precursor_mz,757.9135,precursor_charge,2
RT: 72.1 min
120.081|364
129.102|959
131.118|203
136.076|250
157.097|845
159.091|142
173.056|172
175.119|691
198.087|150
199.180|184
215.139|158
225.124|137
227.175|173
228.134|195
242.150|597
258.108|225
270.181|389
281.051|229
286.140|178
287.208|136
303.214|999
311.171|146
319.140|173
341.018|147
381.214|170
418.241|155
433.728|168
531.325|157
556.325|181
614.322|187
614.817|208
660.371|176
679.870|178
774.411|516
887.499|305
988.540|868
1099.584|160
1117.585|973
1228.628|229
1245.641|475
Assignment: (+43.01)-ILQETLNELDKR
P(correct): 99%
Mods: carbamylation on the N-terminus
Precursor error: +1.6 ppm
Protein match: Signal transducer and activator of transcription 2 (STAT2, P52630)
Position in protein: 198-209
Species: Homo sapiens
Ion assignments: {"y2": 303.214, "y9": 1117.585, "a1": 129.102, "y8": 988.540, "b1": 157.097, "y1": 175.119, "internal LQ": 242.150, "y6": 774.411, "y10": 1245.641, "b2": 270.181, "y7": 887.499, "y10-NH3": 1228.628, "internal QE": 258.108, "y10-NH3^2": 614.817, "internal LN": 228.134, "y10-H2O^2": 614.322, "y11^2": 679.870, "y5": 660.371, "b3-NH3": 381.214, "y9-H2O": 1099.584, "internal TL": 215.139, "y4": 531.325, "y3": 418.241}

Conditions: The sample material stems from Homo sapiens. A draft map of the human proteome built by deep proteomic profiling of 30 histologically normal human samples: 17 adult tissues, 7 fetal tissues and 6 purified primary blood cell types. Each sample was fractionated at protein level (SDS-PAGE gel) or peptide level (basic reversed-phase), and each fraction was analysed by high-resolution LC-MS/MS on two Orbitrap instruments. Peptides were produced with trypsin as the protease. For these spectra the fragmentation method was HCD.